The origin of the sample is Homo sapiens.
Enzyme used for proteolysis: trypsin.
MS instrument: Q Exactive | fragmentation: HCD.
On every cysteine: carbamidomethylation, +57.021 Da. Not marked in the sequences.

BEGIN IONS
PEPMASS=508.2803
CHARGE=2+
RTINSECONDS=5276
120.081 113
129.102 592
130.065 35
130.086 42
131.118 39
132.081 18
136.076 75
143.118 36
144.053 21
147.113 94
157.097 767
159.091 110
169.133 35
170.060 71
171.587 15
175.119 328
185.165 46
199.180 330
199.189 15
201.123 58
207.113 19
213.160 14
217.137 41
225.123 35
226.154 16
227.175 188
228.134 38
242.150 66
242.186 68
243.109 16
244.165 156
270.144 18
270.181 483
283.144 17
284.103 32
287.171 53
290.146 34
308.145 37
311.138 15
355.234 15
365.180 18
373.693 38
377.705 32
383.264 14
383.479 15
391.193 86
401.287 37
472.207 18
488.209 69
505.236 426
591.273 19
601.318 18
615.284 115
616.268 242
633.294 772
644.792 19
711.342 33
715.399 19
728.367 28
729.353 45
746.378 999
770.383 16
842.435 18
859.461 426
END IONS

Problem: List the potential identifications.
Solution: [+43.0058]-LLLQNTDR (prob. 0.85)

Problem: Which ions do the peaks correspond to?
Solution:
a(1)+: 129.102
b(1)+: 157.097
y(1)+: 175.119
internal LL-CO: 199.180
internal LL: 227.175
internal LQ: 242.150
a(2)+: 242.186
internal QN: 243.109
b(2)+: 270.181
y(2)+: 290.146
y(5)-H2O++: 308.145
internal LLQ: 355.234
y(6)-NH3++: 365.180
y(6)++: 373.693
b(3)+: 383.264
y(3)+: 391.193
y(4)-NH3+: 488.209
y(4)+: 505.236
y(5)-H2O+: 615.284
y(5)-NH3+: 616.268
y(5)+: 633.294
y(6)-H2O+: 728.367
y(6)-NH3+: 729.353
y(6)+: 746.378
y(7)-NH3+: 842.435
y(7)+: 859.461

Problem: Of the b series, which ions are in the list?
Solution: b1, b2 and b3.

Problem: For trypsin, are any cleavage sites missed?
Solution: None present.